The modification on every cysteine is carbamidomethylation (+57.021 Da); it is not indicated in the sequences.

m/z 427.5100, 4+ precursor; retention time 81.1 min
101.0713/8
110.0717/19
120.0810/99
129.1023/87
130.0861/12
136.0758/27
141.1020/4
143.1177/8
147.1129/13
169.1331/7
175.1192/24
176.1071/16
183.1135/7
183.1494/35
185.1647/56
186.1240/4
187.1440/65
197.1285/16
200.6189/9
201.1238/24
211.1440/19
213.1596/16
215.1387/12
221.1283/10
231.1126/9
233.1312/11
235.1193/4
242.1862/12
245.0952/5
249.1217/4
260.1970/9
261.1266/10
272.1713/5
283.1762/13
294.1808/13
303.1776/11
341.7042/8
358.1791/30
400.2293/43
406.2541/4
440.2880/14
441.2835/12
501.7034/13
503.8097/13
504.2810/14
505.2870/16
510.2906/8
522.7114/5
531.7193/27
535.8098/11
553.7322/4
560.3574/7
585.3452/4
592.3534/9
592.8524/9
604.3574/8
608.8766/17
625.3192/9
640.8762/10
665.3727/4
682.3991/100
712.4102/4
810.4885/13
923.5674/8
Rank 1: VLTLPLM(ox)LKPGKPAGR [0.90]
Modifications: oxidation on M7; Error: -9.8 ppm; Explained intensity: 37%; Bonds covered: 11 of 15; From protein: Copine-1 (CPNE1, Q99829); Residues: 109-124; Taxon: Homo sapiens
Fragment ions: 175.12 is y1; 303.18 is y3; 400.23 is y4; 200.62 is y4++; 585.35 is y6; 682.40 is y7; 341.70 is y7++; 810.49 is y8; 923.57 is y9; 535.81 is y10++; 592.35 is y11++; 640.88 is y12++; 213.16 is b2; 665.37 is y7-NH3; 503.81 is y10-CH4SO++; 560.36 is y11-CH4SO++; 608.88 is y12-CH4SO++; 185.16 is a2; 283.18 is internal-KPG; 358.18 is internal-PLM(ox); 592.85 is y11++ isotope

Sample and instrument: The sample derives from Homo sapiens. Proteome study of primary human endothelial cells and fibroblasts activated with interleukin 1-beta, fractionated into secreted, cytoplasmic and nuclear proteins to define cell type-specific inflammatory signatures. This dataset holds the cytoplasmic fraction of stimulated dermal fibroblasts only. Conditions of this sample: material: primary fibroblasts; treatment: interleukin 1-beta; extract: cytoplasmic fraction; method: Q Exactive, data-dependent, label-free. Fragmentation technique: HCD.